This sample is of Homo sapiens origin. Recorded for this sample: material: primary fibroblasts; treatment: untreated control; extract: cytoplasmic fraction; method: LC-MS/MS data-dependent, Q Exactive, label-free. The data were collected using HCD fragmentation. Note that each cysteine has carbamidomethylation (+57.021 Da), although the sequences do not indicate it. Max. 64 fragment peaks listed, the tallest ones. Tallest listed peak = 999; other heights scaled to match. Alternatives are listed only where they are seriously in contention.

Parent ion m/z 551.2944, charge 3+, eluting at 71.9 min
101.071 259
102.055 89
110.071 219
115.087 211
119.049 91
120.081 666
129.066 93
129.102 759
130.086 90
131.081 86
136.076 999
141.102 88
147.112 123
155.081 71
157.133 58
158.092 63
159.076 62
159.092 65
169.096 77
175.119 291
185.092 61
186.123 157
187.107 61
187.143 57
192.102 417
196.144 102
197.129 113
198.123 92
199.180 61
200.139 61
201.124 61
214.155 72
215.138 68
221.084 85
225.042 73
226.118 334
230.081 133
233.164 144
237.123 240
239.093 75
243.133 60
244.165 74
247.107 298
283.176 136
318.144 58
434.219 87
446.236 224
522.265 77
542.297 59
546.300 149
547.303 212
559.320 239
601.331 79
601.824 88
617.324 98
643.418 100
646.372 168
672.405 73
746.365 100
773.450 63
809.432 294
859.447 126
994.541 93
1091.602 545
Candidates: {"YTAPQPGKYVICVR": "near certain, 99%"}
Calculated monoisotopic mass: 1650.8552 Da
Precursor error: +3.7 ppm
Bond coverage: 7 of 13
Taxon: Homo sapiens
Observed mass: 1650.861 Da
Order taken from the database: Y1-Q5, G7-K8, C12-V13
Peak annotations: y1+ at 175.12, y3+ at 434.22, y4+ at 547.30, y5+ at 646.37, y6+ at 809.43, y8+ at 994.54, y9+ at 1091.60, y9++ at 546.30, y1-NH3+ at 158.09, y10-NH3++ at 601.82, b2-H2O+ at 247.11, b3-H2O+ at 318.14, a2+ at 237.12, int(PGK) at 283.18, int(PGKY) at 446.24, imm Q at 101.07, imm Y at 136.08